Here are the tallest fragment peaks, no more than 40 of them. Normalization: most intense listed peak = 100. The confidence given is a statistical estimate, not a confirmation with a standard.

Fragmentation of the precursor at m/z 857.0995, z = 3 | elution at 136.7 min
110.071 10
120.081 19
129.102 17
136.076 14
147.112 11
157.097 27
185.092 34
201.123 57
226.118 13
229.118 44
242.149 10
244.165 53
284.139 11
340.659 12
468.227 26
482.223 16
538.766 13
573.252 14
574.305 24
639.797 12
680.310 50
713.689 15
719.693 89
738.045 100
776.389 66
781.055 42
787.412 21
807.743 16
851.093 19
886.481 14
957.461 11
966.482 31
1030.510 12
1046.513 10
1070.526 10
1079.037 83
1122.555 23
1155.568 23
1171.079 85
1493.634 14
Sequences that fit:
1) VEPSPQGTRWGLGGTC(cam)VNVGC(cam)IPK (fairly high, 90%)
Modified residues: carbamidomethylation on C16 and carbamidomethylation on C21
Chemical formula: C110H177N33O34S2
Share of listed intensity explained: 54%
Backbone bonds with an ion: 11 of 23
Source protein: Thioredoxin reductase 2, mitochondrial (TXNRD2, Q9NNW7)
Location: 71-94
Stretches of unproven order: V1-E2, G7-T15, N18-V19, G20-I22
Peak annotations:
m/z 129.10: y1-H2O
m/z 147.11: y1
m/z 157.10: internal VG
m/z 185.09: internal PS
m/z 201.12: a2
m/z 226.12: internal PQ
m/z 229.12: b2
m/z 244.17: y2
m/z 574.31: y5
m/z 781.06: y22^3
m/z 787.41: y7
m/z 851.09: p-H2O^3
m/z 886.48: y8
m/z 966.48: y18^2
m/z 1030.51: y19^2
m/z 1046.51: y9
m/z 1070.53: y20-NH3^2
m/z 1079.04: y20^2
m/z 1122.56: y21^2
m/z 1171.08: y22^2

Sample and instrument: The sample was obtained from Homo sapiens. Sarkosyl-insoluble pellets dissolved in hexafluoroisopropanol, dried, reduced/alkylated in urea, digested with Lys-C then trypsin, desalted on C18/Poros R3 stage tips; label-free LC-MS/MS on Q Exactive Plus Orbitrap. Conditions of this sample: material: brain; extract: sarkosyl-insoluble fraction; method: label-free LC-MS/MS, Q Exactive Plus. Enzymatic digestion was performed using trypsin. Fragment ions were generated by HCD.